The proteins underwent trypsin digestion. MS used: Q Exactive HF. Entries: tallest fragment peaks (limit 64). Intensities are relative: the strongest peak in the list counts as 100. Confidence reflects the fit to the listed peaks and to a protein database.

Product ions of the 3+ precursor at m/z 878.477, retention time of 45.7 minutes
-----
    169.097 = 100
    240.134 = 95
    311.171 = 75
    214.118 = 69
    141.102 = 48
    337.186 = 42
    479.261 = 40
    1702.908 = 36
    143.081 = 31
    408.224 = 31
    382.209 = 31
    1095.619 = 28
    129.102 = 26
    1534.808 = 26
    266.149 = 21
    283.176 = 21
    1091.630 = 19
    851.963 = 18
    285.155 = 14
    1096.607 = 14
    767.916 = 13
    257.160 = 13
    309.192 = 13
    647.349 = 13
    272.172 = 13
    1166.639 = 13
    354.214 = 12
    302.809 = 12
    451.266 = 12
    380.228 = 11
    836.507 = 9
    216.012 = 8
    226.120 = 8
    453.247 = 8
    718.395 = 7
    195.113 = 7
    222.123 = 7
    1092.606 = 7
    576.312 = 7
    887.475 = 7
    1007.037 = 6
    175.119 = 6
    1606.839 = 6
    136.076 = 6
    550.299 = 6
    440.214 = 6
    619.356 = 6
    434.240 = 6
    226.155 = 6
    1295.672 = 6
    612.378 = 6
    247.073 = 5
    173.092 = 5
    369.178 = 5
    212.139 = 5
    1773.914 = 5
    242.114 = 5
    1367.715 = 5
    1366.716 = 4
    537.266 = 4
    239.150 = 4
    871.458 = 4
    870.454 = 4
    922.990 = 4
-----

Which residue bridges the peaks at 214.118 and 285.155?
The spacing comes out at 71.037. That corresponds to alanine (A), residue mass 71.037.

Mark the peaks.
- b(2), 143.081
- y(1), 175.119
- b(3), 214.118
- int AAP, 240.134
- y(4)++, 257.160
- int PAP, 266.149
- y(2), 272.172
- b(4), 285.155
- int AAAP, 311.171
- int APAP, 337.186
- a(5), 354.214
- int PAAE, 369.178
- b(5), 382.209
- int PAPAA, 408.224
- int PAPAP, 434.240
- int PAAEA, 440.214
- b(6), 453.247
- int PAPAAA, 479.261
- int PAPAAE, 537.266
- b(7), 550.299
- y(5), 612.378
- b(9), 718.395
- y(14)++, 767.916
- y(16)++, 851.963
- y(7), 870.454
- y(7) 13C, 871.458
- y(17)++, 887.475
- y(18)++, 922.990
- y(20)++, 1007.037
- y(9), 1095.619
- y(10), 1166.639
- y(11), 1295.672
- y(12), 1366.716
- y(12) 13C, 1367.715
- y(14), 1534.808
- y(16), 1702.908

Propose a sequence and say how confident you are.
AAAAPAPAPAAAPAPAAEAPKEEVQLPR 0.99

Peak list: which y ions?
y1, y2, y4, y5, y7, y9, y10, y11, y12, y14, y16, y17, y18 and y20.

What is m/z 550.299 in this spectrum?
m/z 550.299 represents b(7), namely the first 7 residues (AAAAPAP), charge 1+.

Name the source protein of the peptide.
Eukaryotic translation initiation factor 3 subunit A (TIF32, A0AAN4TEY9, Aspergillus lentulus), residues 961 to 988.